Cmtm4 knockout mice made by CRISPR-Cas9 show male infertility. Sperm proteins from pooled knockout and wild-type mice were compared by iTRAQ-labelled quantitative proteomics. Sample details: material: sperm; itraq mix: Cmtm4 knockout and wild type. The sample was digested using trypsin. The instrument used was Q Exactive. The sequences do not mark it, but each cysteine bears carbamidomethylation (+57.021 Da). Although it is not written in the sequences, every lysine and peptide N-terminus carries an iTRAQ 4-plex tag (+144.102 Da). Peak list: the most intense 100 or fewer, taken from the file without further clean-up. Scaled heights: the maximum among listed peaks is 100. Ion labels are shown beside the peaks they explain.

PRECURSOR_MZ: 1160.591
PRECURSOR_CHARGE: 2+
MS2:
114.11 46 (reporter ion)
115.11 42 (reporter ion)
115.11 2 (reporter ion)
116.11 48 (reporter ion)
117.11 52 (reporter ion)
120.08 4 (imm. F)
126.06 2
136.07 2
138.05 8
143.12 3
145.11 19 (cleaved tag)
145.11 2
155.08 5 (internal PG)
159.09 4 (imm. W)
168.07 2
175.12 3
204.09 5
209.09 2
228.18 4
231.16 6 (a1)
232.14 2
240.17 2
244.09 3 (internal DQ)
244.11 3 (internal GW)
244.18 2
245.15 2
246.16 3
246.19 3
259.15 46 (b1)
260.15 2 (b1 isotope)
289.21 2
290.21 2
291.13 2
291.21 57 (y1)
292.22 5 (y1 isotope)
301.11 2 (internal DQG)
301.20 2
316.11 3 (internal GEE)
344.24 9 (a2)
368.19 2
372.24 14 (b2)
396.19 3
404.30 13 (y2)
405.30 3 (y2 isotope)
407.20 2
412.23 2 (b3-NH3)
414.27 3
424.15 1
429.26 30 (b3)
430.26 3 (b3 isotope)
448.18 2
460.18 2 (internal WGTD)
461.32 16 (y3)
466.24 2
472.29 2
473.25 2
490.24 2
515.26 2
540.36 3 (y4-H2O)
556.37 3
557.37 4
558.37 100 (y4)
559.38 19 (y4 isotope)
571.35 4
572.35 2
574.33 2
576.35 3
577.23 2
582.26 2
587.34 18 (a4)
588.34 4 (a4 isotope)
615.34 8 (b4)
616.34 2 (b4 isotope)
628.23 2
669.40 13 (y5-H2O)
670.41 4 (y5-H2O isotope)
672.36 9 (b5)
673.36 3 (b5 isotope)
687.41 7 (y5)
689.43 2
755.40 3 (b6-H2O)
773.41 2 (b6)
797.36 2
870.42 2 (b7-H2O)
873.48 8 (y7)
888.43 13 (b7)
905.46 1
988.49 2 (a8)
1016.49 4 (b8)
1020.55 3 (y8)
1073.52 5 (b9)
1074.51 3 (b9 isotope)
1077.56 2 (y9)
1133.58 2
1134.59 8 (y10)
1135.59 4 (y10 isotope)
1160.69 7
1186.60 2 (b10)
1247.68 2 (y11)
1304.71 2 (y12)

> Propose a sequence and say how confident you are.
#1 NIGWGTDQGIGGFGEEPGIK [0.99]

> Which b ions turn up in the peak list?
b1, b2, b3, b4, b5, b6, b7, b8, b9 and b10.

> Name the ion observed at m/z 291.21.
You are looking at y1 at m/z 291.21, which corresponds to the last residue (K), charge 1+.

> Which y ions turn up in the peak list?
y1, y2, y3, y4, y5, y7, y8, y9, y10, y11 and y12.

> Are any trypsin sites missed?
None present.